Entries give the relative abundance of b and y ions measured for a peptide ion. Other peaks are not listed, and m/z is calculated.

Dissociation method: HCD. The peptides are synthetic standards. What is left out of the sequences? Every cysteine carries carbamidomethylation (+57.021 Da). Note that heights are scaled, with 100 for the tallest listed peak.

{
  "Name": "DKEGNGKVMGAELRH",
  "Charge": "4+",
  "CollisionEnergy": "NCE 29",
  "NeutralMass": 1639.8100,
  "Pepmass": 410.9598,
  "data": [[156.077,100,"y1+"],[213.135,15,"y3++"],[244.129,7,"b2+"],[277.656,4,"y4++"],[312.178,13,"y2+"],[313.174,7,"y5++"],[341.685,11,"y6++"],[347.527,3,"y9+++"],[373.172,4,"b3+"],[407.205,25,"y7++"],[414.714,3,"b8++"],[423.556,8,"y12+++"],[425.262,29,"y3+"],[456.740,7,"y8++"],[466.570,4,"y13+++"],[508.745,4,"b10++"],[549.298,6,"y10++"],[554.305,22,"y4+"],[625.342,4,"y5+"],[682.363,33,"y6+"],[729.353,5,"b7+"],[813.404,7,"y7+"],[912.472,3,"y8+"]]
}

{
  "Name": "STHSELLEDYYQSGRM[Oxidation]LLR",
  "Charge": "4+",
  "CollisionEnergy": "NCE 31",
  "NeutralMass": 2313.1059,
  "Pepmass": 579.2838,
  "data": [[175.119,18,"y1+"],[189.087,2,"b2+"],[288.203,2,"y2+"],[326.146,10,"b3+"],[328.156,4,"b6++"],[380.538,2,"y9+++"],[381.226,4,"y6++"],[384.698,3,"b7++"],[413.178,7,"b4+"],[424.742,23,"y7++"],[434.892,1,"y10+++"],[449.219,4,"b8++"],[488.771,49,"y8++"],[506.733,3,"b9++"],[542.221,44,"b5+"],[570.303,88,"y9++"],[651.835,61,"y10++"],[655.305,99,"b6+"],[709.348,100,"y11++"],[768.389,26,"b7+"],[773.870,80,"y12++"],[830.412,9,"y13++"],[897.431,5,"b8+"],[1012.458,13,"b9+"],[1175.521,3,"b10+"]]
}

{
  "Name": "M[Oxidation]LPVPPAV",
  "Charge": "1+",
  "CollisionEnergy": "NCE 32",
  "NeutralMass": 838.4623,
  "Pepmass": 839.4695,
  "data": [[261.127,9,"b2+"],[286.176,9,"y3+"],[358.180,6,"b3+"],[383.229,100,"y4+"],[457.248,5,"b4+"],[579.350,3,"y6+"]]
}

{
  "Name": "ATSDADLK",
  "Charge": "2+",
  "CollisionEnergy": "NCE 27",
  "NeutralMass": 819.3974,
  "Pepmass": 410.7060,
  "data": [[147.113,8,"y1+"],[173.092,25,"b2+"],[260.197,36,"y2+"],[324.664,1,"y6++"],[375.187,4,"y7++"],[375.224,3,"y3+"],[446.261,15,"y4+"],[561.288,15,"y5+"],[648.320,100,"y6+"],[749.368,17,"y7+"]]
}

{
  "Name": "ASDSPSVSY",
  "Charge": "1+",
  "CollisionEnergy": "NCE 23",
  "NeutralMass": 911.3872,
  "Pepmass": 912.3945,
  "data": [[361.135,9,"b4+"],[368.182,1,"y3+"],[458.188,6,"b5+"],[545.220,16,"b6+"],[552.266,98,"y5+"],[639.298,13,"y6+"],[644.289,100,"b7+"],[731.321,42,"b8+"],[754.325,3,"y7+"],[841.357,1,"y8+"]]
}

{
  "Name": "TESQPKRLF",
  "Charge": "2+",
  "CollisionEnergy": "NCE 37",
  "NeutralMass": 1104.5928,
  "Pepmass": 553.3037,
  "data": [[166.086,18,"y1+"],[231.098,44,"b2+"],[279.170,1,"y2+"],[318.130,7,"b3+"],[330.713,7,"y5++"],[414.222,2,"b7++"],[435.271,8,"y3+"],[438.259,5,"y7++"],[470.764,1,"b8++"],[502.780,3,"y8++"],[563.366,6,"y4+"],[660.419,100,"y5+"],[788.478,8,"y6+"],[875.510,43,"y7+"],[1004.552,4,"y8+"]]
}

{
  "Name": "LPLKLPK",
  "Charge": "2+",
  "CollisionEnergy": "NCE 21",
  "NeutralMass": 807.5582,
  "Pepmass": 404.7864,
  "data": [[147.113,2,"y1+"],[211.144,7,"b2+"],[244.166,4,"y2+"],[299.718,2,"y5++"],[324.228,1,"b3+"],[348.244,100,"y6++"],[357.250,2,"y3+"],[452.323,4,"b4+"],[485.345,3,"y4+"],[565.407,3,"b5+"],[598.429,14,"y5+"],[662.460,1,"b6+"],[695.481,20,"y6+"]]
}

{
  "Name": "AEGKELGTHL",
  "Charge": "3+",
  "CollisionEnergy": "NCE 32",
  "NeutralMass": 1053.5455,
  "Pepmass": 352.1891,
  "data": [[132.102,8,"y1+"],[201.087,15,"b2+"],[269.161,100,"y2+"],[370.208,15,"y3+"],[399.229,6,"y7++"],[427.230,53,"y4+"],[427.740,8,"y8++"],[492.261,12,"y9++"],[515.246,6,"b5+"],[540.314,34,"y5+"],[669.357,34,"y6+"],[797.452,2,"y7+"],[854.473,1,"y8+"]]
}

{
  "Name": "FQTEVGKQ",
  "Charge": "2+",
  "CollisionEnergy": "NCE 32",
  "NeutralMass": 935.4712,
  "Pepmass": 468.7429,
  "data": [[147.076,50,"y1+"],[275.171,28,"y2+"],[276.134,70,"b2+"],[332.193,68,"y3+"],[377.182,13,"b3+"],[431.261,56,"y4+"],[506.225,3,"b4+"],[560.304,19,"y5+"],[661.352,100,"y6+"],[789.410,7,"y7+"],[790.409,3,"b7+"]]
}

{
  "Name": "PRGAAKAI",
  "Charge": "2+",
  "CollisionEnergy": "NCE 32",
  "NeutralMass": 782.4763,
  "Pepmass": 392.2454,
  "data": [[132.102,38,"y1+"],[203.139,33,"y2+"],[227.132,1,"b5++"],[254.161,15,"b2+"],[291.180,20,"b6++"],[311.183,2,"b3+"],[326.698,100,"b7++"],[331.234,3,"y3+"],[382.220,13,"b4+"],[453.257,75,"b5+"],[581.352,84,"b6+"],[652.389,20,"b7+"]]
}

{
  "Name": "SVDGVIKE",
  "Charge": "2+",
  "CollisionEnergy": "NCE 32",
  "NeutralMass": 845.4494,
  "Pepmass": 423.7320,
  "data": [[148.060,7,"y1+"],[187.108,45,"b2+"],[276.155,100,"y2+"],[302.135,6,"b3+"],[359.156,4,"b4+"],[389.239,38,"y3+"],[458.225,1,"b5+"],[488.308,3,"y4+"],[545.329,23,"y5+"],[660.356,62,"y6+"],[759.425,2,"y7+"]]
}